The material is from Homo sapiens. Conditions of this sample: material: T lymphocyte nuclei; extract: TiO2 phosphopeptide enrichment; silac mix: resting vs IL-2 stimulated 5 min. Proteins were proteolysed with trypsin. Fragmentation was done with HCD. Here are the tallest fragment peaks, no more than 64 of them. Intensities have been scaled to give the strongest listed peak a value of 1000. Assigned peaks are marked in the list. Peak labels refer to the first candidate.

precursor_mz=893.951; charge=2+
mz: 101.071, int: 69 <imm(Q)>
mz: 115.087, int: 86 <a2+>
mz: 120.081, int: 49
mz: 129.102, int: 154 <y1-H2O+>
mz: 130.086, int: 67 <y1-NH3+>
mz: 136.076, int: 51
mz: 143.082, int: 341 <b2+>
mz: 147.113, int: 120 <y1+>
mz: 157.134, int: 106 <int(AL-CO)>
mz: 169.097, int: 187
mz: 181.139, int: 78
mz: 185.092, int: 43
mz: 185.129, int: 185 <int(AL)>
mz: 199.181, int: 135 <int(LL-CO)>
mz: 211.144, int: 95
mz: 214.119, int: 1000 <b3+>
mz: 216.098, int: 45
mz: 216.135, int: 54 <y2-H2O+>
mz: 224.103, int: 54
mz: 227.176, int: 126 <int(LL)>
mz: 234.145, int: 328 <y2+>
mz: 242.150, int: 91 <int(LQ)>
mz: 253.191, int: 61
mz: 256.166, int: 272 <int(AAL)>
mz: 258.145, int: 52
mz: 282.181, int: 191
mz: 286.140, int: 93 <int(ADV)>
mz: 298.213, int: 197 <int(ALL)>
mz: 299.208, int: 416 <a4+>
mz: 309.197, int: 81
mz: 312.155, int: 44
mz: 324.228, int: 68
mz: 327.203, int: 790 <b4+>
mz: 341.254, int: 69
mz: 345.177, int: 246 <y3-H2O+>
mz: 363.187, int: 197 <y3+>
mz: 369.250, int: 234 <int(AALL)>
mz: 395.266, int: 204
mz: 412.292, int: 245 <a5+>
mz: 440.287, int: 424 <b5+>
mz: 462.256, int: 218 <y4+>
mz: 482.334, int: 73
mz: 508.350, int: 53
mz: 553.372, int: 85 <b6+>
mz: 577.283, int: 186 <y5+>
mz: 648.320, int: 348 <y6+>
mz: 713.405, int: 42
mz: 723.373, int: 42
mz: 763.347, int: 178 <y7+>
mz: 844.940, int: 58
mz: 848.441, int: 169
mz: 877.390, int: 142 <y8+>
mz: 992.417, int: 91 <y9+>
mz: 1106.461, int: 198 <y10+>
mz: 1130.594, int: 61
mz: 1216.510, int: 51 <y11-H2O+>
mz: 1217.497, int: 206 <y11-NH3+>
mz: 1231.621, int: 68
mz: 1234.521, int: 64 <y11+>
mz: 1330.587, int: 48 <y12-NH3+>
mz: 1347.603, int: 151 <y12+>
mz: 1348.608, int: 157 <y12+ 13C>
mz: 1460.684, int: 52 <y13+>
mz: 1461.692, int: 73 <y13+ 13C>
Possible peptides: {"AAALLLQNDNN(deam)ADVESK": 0.85}
Modified residues: deamidation on N11
Chemical formula: C74H123N21O30
Theoretical neutral mass: 1785.8745 Da
Protein match: Ankyrin-3 (ANK3, Q12955)
Observed mass: 1785.887 Da